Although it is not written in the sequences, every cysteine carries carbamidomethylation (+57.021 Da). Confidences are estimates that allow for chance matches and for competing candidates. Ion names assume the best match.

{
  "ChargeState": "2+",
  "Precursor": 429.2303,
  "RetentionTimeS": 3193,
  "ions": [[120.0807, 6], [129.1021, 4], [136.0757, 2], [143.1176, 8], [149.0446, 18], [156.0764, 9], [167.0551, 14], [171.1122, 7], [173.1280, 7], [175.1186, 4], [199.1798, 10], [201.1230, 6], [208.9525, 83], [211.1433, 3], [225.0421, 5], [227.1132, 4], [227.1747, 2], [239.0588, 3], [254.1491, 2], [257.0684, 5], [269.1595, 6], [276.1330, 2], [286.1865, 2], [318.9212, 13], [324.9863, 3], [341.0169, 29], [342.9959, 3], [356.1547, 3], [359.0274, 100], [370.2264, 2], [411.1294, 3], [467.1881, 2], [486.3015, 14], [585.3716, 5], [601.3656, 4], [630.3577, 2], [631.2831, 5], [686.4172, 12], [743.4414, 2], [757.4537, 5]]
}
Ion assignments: 156.0764 [y1 +H], 227.1132 [y2 +A], 356.1547 [y3 +E], 631.2831 [y5 +FQ], 227.1747 [b2 +LL], 467.1881 [y4-NH3], 199.1798 [a2], 120.0807 [imm(F)]
Peptide matches:
1) LLFQEAH, probability 0.65
2) other, probability 0.35
Measured neutral mass: 856.446 Da

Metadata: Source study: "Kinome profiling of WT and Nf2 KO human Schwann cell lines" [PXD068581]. Sample species: Homo sapiens. Recorded for this sample: strain: hTERT ipn02.3 2lambda Schwann cell line; material: cultured Schwann cells; genotype: NF2 knockout; clone: NF2 knockout clone 3; medium: DMEM with 10% fetal bovine serum; extract: multiplexed kinase inhibitor bead (MIB) enrichment. The sample was digested using trypsin. Instrument and fragmentation method: Q Exactive HF, HCD.